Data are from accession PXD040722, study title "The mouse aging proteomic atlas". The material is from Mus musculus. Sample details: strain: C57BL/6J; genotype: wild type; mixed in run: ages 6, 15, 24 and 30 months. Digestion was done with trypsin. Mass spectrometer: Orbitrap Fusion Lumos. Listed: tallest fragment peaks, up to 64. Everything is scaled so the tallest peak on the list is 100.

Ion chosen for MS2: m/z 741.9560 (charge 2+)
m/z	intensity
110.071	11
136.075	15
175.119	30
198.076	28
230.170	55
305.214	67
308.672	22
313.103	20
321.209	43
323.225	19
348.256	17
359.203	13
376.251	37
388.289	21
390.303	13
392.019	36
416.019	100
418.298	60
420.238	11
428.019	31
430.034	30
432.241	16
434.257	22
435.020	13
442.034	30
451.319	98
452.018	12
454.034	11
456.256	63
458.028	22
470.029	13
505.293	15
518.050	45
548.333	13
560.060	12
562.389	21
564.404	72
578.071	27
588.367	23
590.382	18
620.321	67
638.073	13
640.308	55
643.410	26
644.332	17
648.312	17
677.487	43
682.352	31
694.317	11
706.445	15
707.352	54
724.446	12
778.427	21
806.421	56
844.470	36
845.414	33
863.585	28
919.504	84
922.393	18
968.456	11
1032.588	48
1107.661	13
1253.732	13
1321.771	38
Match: [TMTpro]-AEDSVLLK[TMTpro]
Probability: 99%
Modifications: a TMTpro tag on the N-terminus and a TMTpro tag on K8
Calculated monoisotopic mass: 1481.8950 Da
Error: +1.6 ppm
Intensity explained: 36%
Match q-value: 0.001
Protein: Protein Hook homolog 3 (Hook3, Q8BUK6)
Protein positions: 538-545
Taxon: Mus musculus
Residues whose order the peaks leave open: none
Fragment ions: 305.214: cleaved tag, 348.256: a1, 376.251: b1, 451.319: y1, 505.293: b2, 564.404: y2, 620.321: b3, 677.487: y3, 707.352: b4, 778.427: a5, 806.421: b5, 863.585: y5, 919.504: b6, 1032.588: b7, 1107.661: y7